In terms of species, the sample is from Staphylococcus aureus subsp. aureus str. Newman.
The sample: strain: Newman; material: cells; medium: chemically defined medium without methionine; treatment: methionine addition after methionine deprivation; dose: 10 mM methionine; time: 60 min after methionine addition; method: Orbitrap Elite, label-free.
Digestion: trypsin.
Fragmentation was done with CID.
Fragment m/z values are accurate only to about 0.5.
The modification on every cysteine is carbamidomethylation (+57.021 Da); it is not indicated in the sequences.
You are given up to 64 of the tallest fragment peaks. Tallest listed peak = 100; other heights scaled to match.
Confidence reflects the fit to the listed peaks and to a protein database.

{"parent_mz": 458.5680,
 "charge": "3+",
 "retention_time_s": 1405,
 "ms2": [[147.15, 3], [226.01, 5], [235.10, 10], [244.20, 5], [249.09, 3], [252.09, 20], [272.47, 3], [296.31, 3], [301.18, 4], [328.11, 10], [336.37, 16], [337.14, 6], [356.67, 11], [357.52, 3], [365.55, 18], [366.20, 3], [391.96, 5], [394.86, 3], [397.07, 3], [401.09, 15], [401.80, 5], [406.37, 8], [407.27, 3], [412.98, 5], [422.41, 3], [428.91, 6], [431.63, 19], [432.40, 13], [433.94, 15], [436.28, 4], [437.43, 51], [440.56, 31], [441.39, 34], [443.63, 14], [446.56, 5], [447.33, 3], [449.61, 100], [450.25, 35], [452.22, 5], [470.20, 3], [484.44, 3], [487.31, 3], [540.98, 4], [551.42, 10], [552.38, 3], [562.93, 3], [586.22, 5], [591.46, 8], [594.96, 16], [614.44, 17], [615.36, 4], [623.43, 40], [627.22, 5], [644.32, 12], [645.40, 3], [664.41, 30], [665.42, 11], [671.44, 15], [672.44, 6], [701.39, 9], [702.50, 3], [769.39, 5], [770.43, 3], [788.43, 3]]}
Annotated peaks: no ion series assigned
Best match: not identified
Neutral mass: 1372.682 Da